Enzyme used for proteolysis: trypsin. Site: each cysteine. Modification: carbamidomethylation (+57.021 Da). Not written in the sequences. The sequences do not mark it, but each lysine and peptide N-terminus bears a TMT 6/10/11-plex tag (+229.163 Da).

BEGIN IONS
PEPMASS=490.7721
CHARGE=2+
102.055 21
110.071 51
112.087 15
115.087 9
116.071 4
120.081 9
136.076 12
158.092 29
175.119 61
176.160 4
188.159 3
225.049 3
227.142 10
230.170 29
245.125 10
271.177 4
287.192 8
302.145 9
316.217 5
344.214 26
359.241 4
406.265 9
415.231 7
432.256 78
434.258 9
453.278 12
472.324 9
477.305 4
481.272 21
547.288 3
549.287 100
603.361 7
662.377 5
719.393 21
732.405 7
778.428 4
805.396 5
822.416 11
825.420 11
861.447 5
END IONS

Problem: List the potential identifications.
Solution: GFDLGSR [0.99]

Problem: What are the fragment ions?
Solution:
| m/z | ion |
|---|---|
| 112.09 | R-NH3 immonium |
| 120.08 | F immonium |
| 158.09 | y1-NH3 |
| 175.12 | y1 |
| 230.17 | whole tag |
| 245.13 | y2-NH3 |
| 287.19 | b1 |
| 302.15 | y3-NH3 |
| 406.27 | a2 |
| 415.23 | y4-NH3 |
| 432.26 | y4 |
| 434.26 | b2 |
| 547.29 | y5 |
| 549.29 | b3 |
| 662.38 | b4 |
| 719.39 | b5 |

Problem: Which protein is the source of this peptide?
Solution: Mitogen-activated protein kinase 6 (MAPK6, Q16659), residues 13 to 19.